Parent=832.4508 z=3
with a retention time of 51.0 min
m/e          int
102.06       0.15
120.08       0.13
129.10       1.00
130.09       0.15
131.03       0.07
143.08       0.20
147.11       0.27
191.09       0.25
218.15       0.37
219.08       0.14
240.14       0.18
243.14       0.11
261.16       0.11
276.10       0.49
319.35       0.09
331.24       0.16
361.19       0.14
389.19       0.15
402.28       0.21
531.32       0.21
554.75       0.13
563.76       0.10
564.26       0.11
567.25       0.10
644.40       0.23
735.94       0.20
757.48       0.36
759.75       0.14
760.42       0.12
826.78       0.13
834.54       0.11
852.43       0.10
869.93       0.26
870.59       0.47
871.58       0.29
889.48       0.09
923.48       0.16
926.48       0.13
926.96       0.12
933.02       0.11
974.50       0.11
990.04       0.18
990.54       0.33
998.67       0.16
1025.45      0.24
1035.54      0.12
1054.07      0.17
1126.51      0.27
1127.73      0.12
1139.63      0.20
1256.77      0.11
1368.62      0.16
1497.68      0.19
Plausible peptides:
* SMGLKDFMDTLEEKLLIEALAK (prob. 99%)
Mods: none
Chemical formula: C111H187N25O35S2
Monoisotopic mass: 2494.3063 Da
Error: +9.7 ppm
Intensity explained: 78%
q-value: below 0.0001
Observed mass: 2494.331 Da
Stretches of unproven order: S1-M2, D6-D9
Marked peaks: 147.11 (y1), 218.15 (y2), 331.24 (y3), 402.28 (y4), 531.32 (y5), 644.40 (y6), 757.48 (y7), 870.59 (y8), 998.67 (y9), 1127.73 (y10), 1256.77 (y11), 735.94 (y13(2+)), 990.04 (y17(2+)), 1054.07 (y18(2+)), 219.08 (b2), 276.10 (b3), 389.19 (b4), 1025.45 (b9), 1126.51 (b10), 563.76 (b10(2+)), 1368.62 (b12), 1497.68 (b13), 869.93 (b15(2+)), 926.48 (b16(2+)), 129.10 (y1-H2O), 130.09 (y1-NH3), 554.75 (b10-H2O(2+)), 974.50 (b17-NH3(2+)), 191.09 (a2), 361.19 (a4), 826.78 (precursor-NH3(3+)), 243.14 (int. LE), 102.06 (imm E), 120.08 (imm F), 564.26 (b10(2+) iso1), 990.54 (y17(2+) iso1)

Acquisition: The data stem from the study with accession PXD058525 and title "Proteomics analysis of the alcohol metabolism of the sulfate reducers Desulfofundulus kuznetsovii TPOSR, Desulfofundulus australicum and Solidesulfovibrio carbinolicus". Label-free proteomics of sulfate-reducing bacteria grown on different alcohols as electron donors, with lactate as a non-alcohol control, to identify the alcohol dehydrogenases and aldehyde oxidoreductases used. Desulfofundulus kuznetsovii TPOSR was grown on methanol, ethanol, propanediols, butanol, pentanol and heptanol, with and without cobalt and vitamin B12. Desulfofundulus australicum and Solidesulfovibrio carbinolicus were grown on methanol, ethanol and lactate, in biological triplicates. Conditions of this sample: material: cells; genotype: wild type; treatment: electron donor: ethanol; dose: 20 mM; medium: sulfate basal medium with cobalt and vitamin B12; time: mid-exponential phase. Protease: trypsin. The spectra come from Orbitrap Exploris 480, and fragmentation was by HCD.